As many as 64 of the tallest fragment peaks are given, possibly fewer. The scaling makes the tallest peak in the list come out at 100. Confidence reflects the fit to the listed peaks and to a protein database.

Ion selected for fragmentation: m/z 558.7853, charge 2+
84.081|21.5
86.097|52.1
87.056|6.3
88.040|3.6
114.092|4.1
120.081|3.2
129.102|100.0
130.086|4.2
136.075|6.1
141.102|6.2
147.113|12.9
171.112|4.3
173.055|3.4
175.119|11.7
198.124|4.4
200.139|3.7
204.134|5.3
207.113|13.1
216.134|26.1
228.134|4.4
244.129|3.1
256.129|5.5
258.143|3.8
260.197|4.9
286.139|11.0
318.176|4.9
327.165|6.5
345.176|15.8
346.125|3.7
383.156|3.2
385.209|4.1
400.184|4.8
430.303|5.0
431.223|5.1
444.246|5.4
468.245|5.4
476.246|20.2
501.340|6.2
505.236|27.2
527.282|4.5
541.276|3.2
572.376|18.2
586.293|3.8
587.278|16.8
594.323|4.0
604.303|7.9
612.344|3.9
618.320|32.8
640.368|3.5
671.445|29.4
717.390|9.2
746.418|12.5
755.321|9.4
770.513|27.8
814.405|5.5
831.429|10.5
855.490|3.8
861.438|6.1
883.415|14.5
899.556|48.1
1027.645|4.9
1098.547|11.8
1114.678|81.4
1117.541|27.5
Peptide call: [Formyl]-INDKLSQDR
Probability correct: 0.85
Other possibilities: none found
Chemical formula: C45H77N15O18 | Monoisotopic mass: 1115.5571 Da | Share of listed intensity explained: 24% | Backbone bonds with an ion: 5 of 8 | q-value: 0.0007 | Neutral mass: 1115.556 Da
Peak identities:
84.081|21.5 imm. K-NH3
86.097|52.1 imm. L/I
87.056|6.3 imm. N
88.040|3.6 imm. D
114.092|4.1 a1
120.081|3.2 unknown
129.102|100.0 unknown
130.086|4.2 unknown
136.075|6.1 unknown
141.102|6.2 unknown
147.113|12.9 unknown
171.112|4.3 unknown
173.055|3.4 unknown
175.119|11.7 y1
198.124|4.4 unknown
200.139|3.7 unknown
204.134|5.3 unknown
207.113|13.1 unknown
216.134|26.1 unknown
228.134|4.4 a2
244.129|3.1 unknown
256.129|5.5 b2
258.143|3.8 unknown
260.197|4.9 unknown
286.139|11.0 unknown
318.176|4.9 unknown
327.165|6.5 unknown
345.176|15.8 unknown
346.125|3.7 unknown
383.156|3.2 unknown
385.209|4.1 unknown
400.184|4.8 unknown
430.303|5.0 unknown
431.223|5.1 y7++
444.246|5.4 int(DKLS)
468.245|5.4 unknown
476.246|20.2 unknown
501.340|6.2 unknown
505.236|27.2 y4
527.282|4.5 unknown
541.276|3.2 unknown
572.376|18.2 unknown
586.293|3.8 unknown
587.278|16.8 unknown
594.323|4.0 b5-H2O
604.303|7.9 unknown
612.344|3.9 b5
618.320|32.8 y5
640.368|3.5 unknown
671.445|29.4 unknown
717.390|9.2 unknown
746.418|12.5 y6
755.321|9.4 unknown
770.513|27.8 unknown
814.405|5.5 unknown
831.429|10.5 unknown
855.490|3.8 unknown
861.438|6.1 y7
883.415|14.5 unknown
899.556|48.1 unknown
1027.645|4.9 unknown
1098.547|11.8 unknown
1114.678|81.4 unknown
1117.541|27.5 unknown

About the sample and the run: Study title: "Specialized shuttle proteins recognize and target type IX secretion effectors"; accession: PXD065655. Taxonomy: Flavobacterium johnsoniae. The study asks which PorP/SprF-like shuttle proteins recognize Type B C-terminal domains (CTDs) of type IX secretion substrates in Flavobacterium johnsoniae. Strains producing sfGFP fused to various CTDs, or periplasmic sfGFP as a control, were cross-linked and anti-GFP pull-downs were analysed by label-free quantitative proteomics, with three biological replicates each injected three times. Sample details: strain: CJ1827 (streptomycin-resistant derivative of ATCC 17061); material: cell lysate; medium: Casitone Yeast Extract (CYE); extract: anti-GFP co-immunoprecipitation after DSSO cross-linking. Proteins were digested with trypsin. These spectra were measured on Q Exactive Plus. Processing: isotope clusters collapsed and converted to charge 1; other peaks left as measured.